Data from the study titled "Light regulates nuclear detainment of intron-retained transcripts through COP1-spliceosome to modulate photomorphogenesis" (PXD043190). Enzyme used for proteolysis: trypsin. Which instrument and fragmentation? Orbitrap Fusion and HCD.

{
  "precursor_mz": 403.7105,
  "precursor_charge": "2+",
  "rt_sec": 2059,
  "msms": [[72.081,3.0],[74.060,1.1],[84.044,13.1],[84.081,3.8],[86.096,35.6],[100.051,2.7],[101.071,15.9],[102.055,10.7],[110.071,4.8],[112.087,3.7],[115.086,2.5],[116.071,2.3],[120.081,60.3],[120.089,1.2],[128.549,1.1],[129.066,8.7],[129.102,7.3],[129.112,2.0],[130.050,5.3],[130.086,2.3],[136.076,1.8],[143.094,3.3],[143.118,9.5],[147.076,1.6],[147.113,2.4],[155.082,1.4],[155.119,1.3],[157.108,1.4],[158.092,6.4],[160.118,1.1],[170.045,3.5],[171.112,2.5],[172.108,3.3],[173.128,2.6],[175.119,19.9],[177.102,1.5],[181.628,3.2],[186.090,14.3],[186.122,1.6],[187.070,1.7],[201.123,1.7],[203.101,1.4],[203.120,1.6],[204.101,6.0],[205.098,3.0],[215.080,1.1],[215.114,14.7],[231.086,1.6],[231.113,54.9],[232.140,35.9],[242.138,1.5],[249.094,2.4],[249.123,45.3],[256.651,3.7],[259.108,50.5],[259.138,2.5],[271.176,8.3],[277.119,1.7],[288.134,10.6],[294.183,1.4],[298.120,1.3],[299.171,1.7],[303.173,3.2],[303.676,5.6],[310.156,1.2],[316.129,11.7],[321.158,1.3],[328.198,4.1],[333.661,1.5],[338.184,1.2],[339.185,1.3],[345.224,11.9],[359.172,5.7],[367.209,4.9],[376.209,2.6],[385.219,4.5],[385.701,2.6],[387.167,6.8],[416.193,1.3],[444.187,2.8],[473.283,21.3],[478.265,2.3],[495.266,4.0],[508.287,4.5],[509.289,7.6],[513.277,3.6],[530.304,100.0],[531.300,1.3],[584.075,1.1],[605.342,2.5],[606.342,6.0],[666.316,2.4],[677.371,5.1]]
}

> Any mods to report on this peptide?
No.

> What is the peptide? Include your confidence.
{"EFGAGIGR": "99%"}

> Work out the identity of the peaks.
y1+ at 175.119, y2+ at 232.140, y3+ at 345.224, y5+ at 473.283, y6+ at 530.304, y7+ at 677.371, b2+ at 277.119, y1-H2O+ at 157.108, y1-NH3+ at 158.092, y2-NH3+ at 215.114, y3-NH3+ at 328.198, y4-NH3+ at 385.219, y6-NH3+ at 513.277, b2-H2O+ at 259.108, b3-H2O+ at 316.129, b4-H2O+ at 387.167, b5-H2O+ at 444.187, a1+ at 102.055, a2+ at 249.123, internal GA-CO at 101.071, internal GA at 129.066, internal GI-CO at 143.118, internal GI at 171.112, internal FG-CO at 177.102, internal FG at 205.098, internal GAGI at 299.171, imm E-H2O at 84.044, imm L/I at 86.096, imm R-NH3 at 112.087, imm F at 120.081, imm R at 129.112